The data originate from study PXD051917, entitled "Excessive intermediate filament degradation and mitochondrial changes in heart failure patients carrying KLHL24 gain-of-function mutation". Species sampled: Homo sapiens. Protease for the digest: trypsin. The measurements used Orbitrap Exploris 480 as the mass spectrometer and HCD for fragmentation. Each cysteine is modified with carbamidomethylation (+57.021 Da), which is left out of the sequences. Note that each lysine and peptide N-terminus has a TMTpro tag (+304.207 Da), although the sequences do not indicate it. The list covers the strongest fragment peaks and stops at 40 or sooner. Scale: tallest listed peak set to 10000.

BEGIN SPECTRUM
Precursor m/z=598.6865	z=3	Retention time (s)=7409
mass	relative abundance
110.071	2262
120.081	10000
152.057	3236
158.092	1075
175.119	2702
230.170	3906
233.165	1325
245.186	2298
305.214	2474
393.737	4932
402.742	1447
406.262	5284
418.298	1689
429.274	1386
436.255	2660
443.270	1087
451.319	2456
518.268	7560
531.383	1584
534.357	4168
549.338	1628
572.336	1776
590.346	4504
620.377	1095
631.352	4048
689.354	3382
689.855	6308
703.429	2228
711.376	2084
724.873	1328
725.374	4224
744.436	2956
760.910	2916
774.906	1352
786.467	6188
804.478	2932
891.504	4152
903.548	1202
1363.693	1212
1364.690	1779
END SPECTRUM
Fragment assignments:
mz,ion
120.081,Imm-F
158.092,y(1)-NH3
175.119,y(1)
305.214,intact tag
406.262,b(1)
518.268,y(5)
572.336,b(3)-H2O
590.346,b(3)
631.352,y(6)
703.429,b(4)
744.436,y(7)
786.467,b(5)-H2O
804.478,b(5)
891.504,y(8)
903.548,b(6)
Best candidate: TPSLTVFLLGQSAR
Match confidence: 99%
PTMs: only the fixed ones
Theoretical neutral mass: 1793.0372 Da
Bond coverage: 9 of 13
Source protein: DNA-directed RNA polymerase II subunit RPB1 (POLR2A, P24928)
Position in protein: 1136-1149
Observed mass: 1793.038 Da